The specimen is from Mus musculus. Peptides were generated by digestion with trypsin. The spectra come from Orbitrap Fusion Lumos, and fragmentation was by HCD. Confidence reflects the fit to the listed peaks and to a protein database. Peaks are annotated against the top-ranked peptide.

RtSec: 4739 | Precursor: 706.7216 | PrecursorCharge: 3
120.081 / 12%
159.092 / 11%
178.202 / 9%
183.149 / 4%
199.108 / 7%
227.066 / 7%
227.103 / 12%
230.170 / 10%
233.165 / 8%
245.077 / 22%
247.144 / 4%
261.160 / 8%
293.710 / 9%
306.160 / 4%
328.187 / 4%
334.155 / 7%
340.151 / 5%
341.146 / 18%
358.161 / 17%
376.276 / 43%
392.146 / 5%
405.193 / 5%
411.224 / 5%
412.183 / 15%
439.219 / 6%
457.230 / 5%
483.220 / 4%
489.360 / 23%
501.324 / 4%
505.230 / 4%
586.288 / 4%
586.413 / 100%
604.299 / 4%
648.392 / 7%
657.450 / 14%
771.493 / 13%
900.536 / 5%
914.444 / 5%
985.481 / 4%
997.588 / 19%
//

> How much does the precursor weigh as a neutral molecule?
In daltons, 2117.143, from (m/z − 1.00728) × 3.

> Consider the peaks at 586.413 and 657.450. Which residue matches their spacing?
They sit 71.037 apart, and that matches alanine (A) (residue mass 71.037).

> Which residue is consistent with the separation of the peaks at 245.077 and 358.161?
Gap of 113.084 observed, consistent with residue mass 113.084 for leucine or isoleucine (L/I).

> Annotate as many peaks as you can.
376.276 is y1 | 489.360 is y2 | 586.413 is y3 | 293.710 is y3^2 | 657.450 is y4 | 771.493 is y5 | 900.536 is y6 | 997.588 is y7 | 245.077 is b2 | 358.161 is b3 | 457.230 is b4 | 604.299 is b5 | 227.066 is b2-H2O | 340.151 is b3-H2O | 439.219 is b4-H2O | 586.288 is b5-H2O | 199.108 is PE-CO internal | 227.103 is PE internal | 233.165 is FI-CO internal | 247.144 is VF internal | 261.160 is FI internal | 306.160 is FW-CO internal | 328.187 is DLV internal | 334.155 is FW internal | 341.146 is PEN internal | 405.193 is FWA internal | 412.183 is APEN internal | 120.081 is imm(F) | 159.092 is imm(W) | 230.170 is intact tag

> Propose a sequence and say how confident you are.
EDLVFIFWAPENAPLK[+229.1629]
Estimated confidence: 0.99

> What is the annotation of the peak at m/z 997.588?
The annotation at m/z 997.588 is y7, which stands for the last 7 residues (PENAPLK), charge 1+.